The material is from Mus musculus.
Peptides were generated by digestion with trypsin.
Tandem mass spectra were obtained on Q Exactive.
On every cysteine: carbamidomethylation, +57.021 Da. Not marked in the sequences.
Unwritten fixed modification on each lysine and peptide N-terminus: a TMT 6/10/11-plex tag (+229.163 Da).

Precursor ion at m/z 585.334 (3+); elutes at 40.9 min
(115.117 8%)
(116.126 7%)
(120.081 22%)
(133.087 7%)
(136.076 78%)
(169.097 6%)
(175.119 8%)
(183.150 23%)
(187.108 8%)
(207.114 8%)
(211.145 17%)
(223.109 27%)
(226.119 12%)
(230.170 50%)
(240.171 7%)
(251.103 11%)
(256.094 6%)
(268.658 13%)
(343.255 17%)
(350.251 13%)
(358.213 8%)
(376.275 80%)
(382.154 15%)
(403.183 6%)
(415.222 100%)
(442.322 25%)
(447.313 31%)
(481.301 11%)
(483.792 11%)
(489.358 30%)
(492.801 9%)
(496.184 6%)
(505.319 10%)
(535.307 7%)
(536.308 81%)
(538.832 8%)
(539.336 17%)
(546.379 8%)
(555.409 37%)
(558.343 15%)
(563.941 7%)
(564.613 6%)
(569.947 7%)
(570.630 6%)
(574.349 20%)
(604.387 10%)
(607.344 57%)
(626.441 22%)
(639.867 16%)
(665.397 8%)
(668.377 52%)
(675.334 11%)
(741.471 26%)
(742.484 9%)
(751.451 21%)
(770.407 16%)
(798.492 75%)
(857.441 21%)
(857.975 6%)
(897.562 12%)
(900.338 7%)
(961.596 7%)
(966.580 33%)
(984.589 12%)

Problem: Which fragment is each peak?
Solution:
  536.308 y2
  376.275 y1
  136.076 Y immonium
  798.492 b6
  607.344 y3
  230.170 cleaved tag
  555.409 b3
  966.580 b8-H2O
  223.109 internal SY-CO
  741.471 b5
  442.322 b2
  626.441 b4
  857.441 y5
  343.255 b1
  770.407 y4
  268.658 y2^2
  984.589 b8
  897.562 b7
  251.103 internal SY
  187.108 internal VS
  169.097 internal VS-H2O

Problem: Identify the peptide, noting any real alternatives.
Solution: LVLADGVSYACK (firm)

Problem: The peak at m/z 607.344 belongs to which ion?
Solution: At m/z 607.344: y3, corresponding to the last 3 residues (ACK), charge 1+.